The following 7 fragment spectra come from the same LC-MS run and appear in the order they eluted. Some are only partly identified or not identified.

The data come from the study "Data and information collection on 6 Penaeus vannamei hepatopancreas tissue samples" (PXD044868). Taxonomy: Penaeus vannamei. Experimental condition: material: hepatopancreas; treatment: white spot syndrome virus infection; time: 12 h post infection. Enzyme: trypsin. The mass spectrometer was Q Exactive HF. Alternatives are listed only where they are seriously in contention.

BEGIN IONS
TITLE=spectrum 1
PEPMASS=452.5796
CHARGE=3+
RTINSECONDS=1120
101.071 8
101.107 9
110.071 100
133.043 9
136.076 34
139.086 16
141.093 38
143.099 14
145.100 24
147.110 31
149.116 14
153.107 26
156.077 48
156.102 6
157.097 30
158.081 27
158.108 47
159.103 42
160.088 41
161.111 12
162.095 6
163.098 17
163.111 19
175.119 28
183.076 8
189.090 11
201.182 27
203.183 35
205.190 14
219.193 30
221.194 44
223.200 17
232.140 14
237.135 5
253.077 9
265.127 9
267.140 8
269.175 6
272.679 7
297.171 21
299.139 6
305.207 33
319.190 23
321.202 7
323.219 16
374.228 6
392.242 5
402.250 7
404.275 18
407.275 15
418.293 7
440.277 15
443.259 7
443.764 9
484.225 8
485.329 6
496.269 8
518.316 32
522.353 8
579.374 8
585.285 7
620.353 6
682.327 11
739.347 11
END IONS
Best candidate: [iTRAQ8plex]-VNVGPTHDGR
Confidence: 0.85
Runners-up: none of these [0.15]
Formula: C50[13C]7H94N19[15N]O18
Monoisotopic mass: 1354.7260 Da
Error: -6.7 ppm
Intensity explained: 19%
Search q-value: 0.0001
Residues whose order the peaks leave open: P5-T6, H7-D8
Peak assignments: {"y1": 175.119, "y2": 232.140, "y4": 484.225, "y6": 682.327, "y7": 739.347, "b1": 404.275, "b2": 518.316, "immonium H": 110.071}

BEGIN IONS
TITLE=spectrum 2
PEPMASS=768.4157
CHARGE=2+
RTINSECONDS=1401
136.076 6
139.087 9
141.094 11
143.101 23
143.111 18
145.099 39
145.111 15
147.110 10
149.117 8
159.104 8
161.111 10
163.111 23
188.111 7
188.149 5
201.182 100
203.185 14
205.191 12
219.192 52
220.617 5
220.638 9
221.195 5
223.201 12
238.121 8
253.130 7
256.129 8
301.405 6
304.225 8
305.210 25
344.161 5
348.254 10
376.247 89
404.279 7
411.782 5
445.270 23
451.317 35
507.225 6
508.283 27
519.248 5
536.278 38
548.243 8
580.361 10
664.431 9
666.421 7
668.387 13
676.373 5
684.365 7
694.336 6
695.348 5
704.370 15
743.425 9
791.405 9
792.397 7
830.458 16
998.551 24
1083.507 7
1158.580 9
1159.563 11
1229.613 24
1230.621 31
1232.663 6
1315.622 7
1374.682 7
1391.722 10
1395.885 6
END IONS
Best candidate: [iTRAQ8plex]-AC[Carbamidomethyl]PASYEK[iTRAQ8plex] via the M+2 peak
Confidence: 0.99
Formula: C53[13C]14H108N16[15N]2O20S
Monoisotopic mass: 1532.8118 Da
Intensity explained: 33%
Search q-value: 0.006
Residues whose order the peaks leave open: P3-A4
Peak assignments: {"y1": 451.317, "y2": 580.361, "y3": 743.425, "y4": 830.458, "y6": 998.551, "y7": 1158.580, "b1": 376.247, "b2": 536.278, "b4": 704.370, "b5": 791.405, "b7": 1083.507, "a1": 348.254, "a2": 508.283, "a4": 676.373, "internal PAS-H2O": 238.121, "internal PAS": 256.129, "immonium Y": 136.076}

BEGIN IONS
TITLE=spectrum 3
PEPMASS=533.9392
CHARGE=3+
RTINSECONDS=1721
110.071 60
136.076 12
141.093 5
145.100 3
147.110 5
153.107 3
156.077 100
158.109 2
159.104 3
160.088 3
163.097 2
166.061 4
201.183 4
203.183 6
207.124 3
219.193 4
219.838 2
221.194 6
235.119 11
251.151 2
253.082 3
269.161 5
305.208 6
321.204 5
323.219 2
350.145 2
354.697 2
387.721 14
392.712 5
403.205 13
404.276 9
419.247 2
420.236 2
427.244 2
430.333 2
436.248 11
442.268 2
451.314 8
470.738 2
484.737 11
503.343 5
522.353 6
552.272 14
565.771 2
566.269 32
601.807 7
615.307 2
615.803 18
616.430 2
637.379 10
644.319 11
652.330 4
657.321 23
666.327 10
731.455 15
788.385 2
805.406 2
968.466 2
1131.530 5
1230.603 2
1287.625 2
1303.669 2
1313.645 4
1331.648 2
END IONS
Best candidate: [iTRAQ8plex]-NDRDYYVTIH
Confidence: 0.99
Formula: C64[13C]7H106N19[15N]O22
Monoisotopic mass: 1598.7996 Da
Error: -2.4 ppm
Intensity explained: 58%
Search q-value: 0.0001
Residues whose order the peaks leave open: D2-D4
Peak assignments: {"y1": 156.077, "y2": 269.161, "b1": 419.247, "b4": 805.406, "b4++": 403.205, "b5": 968.466, "b5++": 484.737, "b6": 1131.530, "b6++": 566.269, "b7": 1230.603, "b7++": 615.803, "b8": 1331.648, "b8++": 666.327, "y2-H2O": 251.151, "b4-NH3": 788.385, "b8-H2O": 1313.645, "b8-H2O++": 657.321, "immonium H": 110.071, "immonium Y": 136.076}

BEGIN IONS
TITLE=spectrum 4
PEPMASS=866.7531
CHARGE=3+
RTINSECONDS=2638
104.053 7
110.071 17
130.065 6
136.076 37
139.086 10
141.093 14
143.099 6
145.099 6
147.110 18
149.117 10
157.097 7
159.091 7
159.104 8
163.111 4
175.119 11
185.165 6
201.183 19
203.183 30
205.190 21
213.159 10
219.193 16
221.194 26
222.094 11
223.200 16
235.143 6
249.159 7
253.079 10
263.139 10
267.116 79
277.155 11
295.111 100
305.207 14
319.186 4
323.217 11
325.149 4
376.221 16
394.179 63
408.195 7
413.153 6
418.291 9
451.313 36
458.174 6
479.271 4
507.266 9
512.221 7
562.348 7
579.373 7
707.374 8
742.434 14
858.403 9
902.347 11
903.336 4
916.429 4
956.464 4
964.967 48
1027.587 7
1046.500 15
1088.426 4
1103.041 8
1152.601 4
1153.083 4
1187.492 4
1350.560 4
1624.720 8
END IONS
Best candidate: MYVLYPSSEDRDDWVYQK[iTRAQ8plex]
Confidence: 0.99
Formula: C111[13C]7H172N27[15N]O36S
Monoisotopic mass: 2597.2415 Da
Error: -1.5 ppm
Intensity explained: 57%
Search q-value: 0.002
Residues whose order the peaks leave open: M1-Y2, P6-D10, R11-D13, W14-V15
Peak assignments: {"y1": 451.313, "y2": 579.373, "y3": 742.434, "y5": 1027.587, "y8++": 707.374, "y13++": 964.967, "y14++": 1046.500, "y15++": 1103.041, "b2": 295.111, "b3": 394.179, "b4": 507.266, "y2-NH3": 562.348, "a2": 267.116, "a4": 479.271, "internal VL-CO": 185.165, "internal VL": 213.159, "internal YV-CO": 235.143, "internal LY-CO": 249.159, "internal YV": 263.139, "internal LY": 277.155, "internal YVL": 376.221, "immonium M": 104.053, "immonium Y": 136.076, "immonium W": 159.091}

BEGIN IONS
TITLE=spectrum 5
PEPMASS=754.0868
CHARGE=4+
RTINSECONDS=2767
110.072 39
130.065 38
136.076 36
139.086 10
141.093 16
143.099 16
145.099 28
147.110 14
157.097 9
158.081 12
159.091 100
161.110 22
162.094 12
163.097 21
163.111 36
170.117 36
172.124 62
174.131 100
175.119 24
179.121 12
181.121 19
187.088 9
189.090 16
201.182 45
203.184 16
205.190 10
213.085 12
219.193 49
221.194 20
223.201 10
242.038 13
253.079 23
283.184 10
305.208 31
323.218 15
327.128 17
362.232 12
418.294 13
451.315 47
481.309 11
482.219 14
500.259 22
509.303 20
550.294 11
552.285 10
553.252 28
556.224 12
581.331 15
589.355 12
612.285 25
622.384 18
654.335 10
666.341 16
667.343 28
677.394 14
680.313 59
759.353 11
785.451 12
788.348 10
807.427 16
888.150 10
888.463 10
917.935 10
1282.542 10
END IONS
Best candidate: [iTRAQ8plex]-NVAHGTDMNDWWDN[Deamidated]GSNQIAFC[Carbamidomethyl]R
Confidence: 0.60
Runners-up: [iTRAQ8plex]-NVAHGTDMNDWWDNGSN[Deamidated]QIAFC[Carbamidomethyl]R [0.10]; [iTRAQ8plex]-NVAHGTDMNDWWDNGSNQ[Deamidated]IAFC[Carbamidomethyl]R [0.05]; none of these [0.25]
Peak assignments, taking the likeliest candidate: {"y1": 175.119, "y3": 482.219, "y4": 553.252, "y5": 666.341, "y11": 1282.542, "b3": 589.355, "b7++": 500.259, "b10++": 680.313, "immonium H": 110.072, "immonium W": 159.091, "whole tag": 305.208}

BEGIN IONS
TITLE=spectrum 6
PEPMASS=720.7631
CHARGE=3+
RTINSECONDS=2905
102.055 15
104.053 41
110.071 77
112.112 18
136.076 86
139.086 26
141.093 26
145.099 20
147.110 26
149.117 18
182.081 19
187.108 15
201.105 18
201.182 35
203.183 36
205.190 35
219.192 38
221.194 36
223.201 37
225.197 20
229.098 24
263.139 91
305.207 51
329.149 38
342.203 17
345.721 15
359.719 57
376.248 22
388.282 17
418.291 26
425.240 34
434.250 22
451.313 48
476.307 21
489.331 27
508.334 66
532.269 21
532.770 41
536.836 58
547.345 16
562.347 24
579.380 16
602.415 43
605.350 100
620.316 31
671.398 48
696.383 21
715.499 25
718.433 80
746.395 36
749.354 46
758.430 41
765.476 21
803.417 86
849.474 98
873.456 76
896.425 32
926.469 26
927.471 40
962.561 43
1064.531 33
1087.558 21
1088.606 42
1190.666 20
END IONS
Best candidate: [iTRAQ8plex]-ALLLEEDPPLSVQK[iTRAQ8plex]
Confidence: 0.90
Formula: C84[13C]14H166N22[15N]2O29
Monoisotopic mass: 2159.2663 Da
Error: +0.5 ppm
Intensity explained: 14%
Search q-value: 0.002
Residues whose order the peaks leave open: E5-D7, P8-L10, S11-V12
Peak assignments: {"y1": 451.313, "y2": 579.380, "y4": 765.476, "y7++": 536.836, "b1": 376.248, "b2": 489.331, "b3": 602.415, "b4": 715.499, "b7": 1088.606, "y2-NH3": 562.347, "immonium E": 102.055}

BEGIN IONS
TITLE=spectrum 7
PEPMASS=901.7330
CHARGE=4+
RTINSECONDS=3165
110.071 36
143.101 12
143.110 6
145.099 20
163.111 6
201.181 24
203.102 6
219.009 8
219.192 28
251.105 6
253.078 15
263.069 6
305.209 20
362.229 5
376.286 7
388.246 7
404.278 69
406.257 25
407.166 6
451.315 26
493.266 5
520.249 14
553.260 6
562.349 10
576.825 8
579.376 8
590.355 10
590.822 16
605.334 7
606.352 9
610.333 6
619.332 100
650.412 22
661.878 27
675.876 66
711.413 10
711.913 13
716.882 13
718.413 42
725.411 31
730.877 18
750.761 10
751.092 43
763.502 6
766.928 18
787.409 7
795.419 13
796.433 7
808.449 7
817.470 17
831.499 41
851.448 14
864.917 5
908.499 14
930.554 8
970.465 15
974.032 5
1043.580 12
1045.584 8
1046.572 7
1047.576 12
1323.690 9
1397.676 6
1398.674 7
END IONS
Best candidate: [iTRAQ8plex]-TPSQVIDAM[Oxidation]DMPSSVRPLDGFGFAIAQK[iTRAQ8plex] via the M+1 peak
Confidence: 0.50
Runners-up: [iTRAQ8plex]-TPSQVIDAMDM[Oxidation]PSSVRPLDGFGFAIAQK[iTRAQ8plex] via the M+1 peak [0.35]; none of these [0.15]
Positional isomers that this scan does not fully resolve.
Peak assignments, taking the likeliest candidate: {"y1": 451.315, "y2": 579.376, "y3": 650.412, "y4": 763.502, "y17++": 1047.576, "b1": 406.257, "b3": 590.355, "b4": 718.413, "b5": 817.470, "b6": 930.554, "b7": 1045.584, "a3": 562.349, "whole tag": 305.209}